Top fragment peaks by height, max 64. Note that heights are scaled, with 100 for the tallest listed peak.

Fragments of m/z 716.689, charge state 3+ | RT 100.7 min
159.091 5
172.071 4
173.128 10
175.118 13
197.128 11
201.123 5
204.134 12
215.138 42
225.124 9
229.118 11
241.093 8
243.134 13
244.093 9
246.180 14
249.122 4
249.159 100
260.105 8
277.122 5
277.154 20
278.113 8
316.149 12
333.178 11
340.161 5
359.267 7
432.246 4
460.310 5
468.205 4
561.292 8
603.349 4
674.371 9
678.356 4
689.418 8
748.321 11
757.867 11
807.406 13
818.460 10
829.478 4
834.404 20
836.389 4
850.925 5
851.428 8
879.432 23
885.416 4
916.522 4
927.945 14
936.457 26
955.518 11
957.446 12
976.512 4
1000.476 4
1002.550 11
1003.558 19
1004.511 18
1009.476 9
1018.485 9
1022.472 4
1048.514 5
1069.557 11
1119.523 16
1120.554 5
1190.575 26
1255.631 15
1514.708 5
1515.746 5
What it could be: {"LYNGSVC(+57.02)VWNHETQTLVK": "secure"}
Formula: C95H146N26O29S | Protein: Coatomer subunit beta' (COPB2, P35606) | Protein positions: 34-51 | Measured neutral mass: 2147.045 Da | Residues the ladder does not order: L1-Y2, C7-V8, T13-Q14, V17-K18
Annotated peaks:
mz,ion
159.091,imm(W)
172.071,internal-NG
197.128,internal-TL-H2O
215.138,internal-TL
246.180,y(2)
249.159,a(2)
260.105,internal-VC(+57.02)
277.154,b(2)
278.113,internal-YN
359.267,y(3)
460.310,y(4)
689.418,y(6)
757.867,y(12)++
807.406,y(13)++
818.460,y(7)
850.925,y(14)++
851.428,y(14)++ isotope
879.432,y(15)++
927.945,y(16)-NH3++
936.457,y(16)++
955.518,y(8)
1009.476,y(17)-NH3++
1069.557,y(9)
1255.631,y(10)

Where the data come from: Sample source (organism): Homo sapiens. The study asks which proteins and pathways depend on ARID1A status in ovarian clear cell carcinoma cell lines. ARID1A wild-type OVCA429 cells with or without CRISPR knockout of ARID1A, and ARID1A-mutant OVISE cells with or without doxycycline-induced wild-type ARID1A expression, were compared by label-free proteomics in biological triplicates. Recorded for this sample: material: cultured cells; medium: RPMI 1640 with 10% fetal calf serum. Ion dissociation was performed by HCD.